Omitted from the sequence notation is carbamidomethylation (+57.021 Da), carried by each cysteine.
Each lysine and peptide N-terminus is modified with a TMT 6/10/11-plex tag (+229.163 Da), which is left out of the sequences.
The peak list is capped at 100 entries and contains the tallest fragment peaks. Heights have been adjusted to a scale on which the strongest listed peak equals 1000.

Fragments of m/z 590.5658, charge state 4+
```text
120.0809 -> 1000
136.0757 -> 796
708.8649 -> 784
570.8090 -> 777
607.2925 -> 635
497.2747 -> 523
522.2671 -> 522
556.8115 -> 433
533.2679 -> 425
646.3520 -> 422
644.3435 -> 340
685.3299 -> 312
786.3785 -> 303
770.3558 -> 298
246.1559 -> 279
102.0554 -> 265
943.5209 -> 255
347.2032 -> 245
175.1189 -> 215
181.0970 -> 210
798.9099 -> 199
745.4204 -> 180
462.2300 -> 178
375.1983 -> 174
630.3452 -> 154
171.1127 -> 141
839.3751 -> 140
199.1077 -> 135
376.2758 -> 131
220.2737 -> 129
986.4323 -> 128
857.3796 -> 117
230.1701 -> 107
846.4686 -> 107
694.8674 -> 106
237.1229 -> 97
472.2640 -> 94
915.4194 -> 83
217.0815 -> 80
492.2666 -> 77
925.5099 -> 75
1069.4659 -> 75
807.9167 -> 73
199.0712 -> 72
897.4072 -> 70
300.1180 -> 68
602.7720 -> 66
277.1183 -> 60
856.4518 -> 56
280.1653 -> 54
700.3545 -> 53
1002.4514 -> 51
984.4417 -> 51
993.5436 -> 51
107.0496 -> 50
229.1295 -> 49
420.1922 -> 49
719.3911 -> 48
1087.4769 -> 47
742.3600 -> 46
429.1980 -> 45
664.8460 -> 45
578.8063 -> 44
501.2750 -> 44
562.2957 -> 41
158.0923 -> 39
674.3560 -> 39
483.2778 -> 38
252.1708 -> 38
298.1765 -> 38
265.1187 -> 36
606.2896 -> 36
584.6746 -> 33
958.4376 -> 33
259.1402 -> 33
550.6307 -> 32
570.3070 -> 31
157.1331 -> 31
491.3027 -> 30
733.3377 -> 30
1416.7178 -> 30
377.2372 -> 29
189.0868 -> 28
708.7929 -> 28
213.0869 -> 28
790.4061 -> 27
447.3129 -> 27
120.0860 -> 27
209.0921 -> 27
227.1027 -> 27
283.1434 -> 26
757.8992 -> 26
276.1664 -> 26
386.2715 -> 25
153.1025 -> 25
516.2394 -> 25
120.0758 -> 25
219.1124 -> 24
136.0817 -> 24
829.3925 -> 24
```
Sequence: RHELGGNFFEPTVLADATR (very high, 99%)
Modified residues: only the fixed ones; Precursor error: +2.4 ppm; Matched intensity: 52%; Cleavages seen: 13 of 18; Residues the ladder does not order: H2-N7
Labelled peaks:
* 102.06 = E immonium
* 120.08 = F immonium
* 158.09 = y1-NH3
* 171.11 = int LG
* 175.12 = y1
* 181.10 = int PT-H2O
* 199.11 = int PT
* 209.09 = int EP-H2O
* 227.10 = int EP
* 230.17 = cleaved tag
* 259.14 = y2-NH3
* 276.17 = y2
* 277.12 = int FE
* 280.17 = int PTV-H2O
* 298.18 = int PTV
* 347.20 = y3
* 386.27 = b1
* 462.23 = y4
* 472.26 = y9++
* 497.27 = b7++
* 516.24 = y5-NH3
* 533.27 = y5
* 562.30 = b8-NH3++
* 570.81 = b8++
* 644.34 = b9++
* 646.35 = y6
* 700.35 = b10-NH3++
* 708.86 = b10++
* 745.42 = y7
* 798.91 = b12-H2O++
* 807.92 = b12++
* 846.47 = y8
* 925.51 = y9-H2O
* 943.52 = y9
* 993.54 = b7
* 1416.72 = b10
Likely interfering peptide: FDDYSETYFEAR/3 at m/z 591.27, with y2 246.16, y3 375.20, b2 492.27, y4 522.27, b3 607.29, y5 685.33, b4 770.36, y6 786.38, y7 915.42, b6 986.43, y8 1002.45, b7 1087.48

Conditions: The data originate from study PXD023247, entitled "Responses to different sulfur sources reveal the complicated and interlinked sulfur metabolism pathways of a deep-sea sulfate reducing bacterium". Sample organism: Oceanidesulfovibrio marinus. Conditions of this sample: run type: fraction series; strain: CS1; material: cells. Digestion: trypsin. Fragmentation: HCD; instrument: Q Exactive Plus.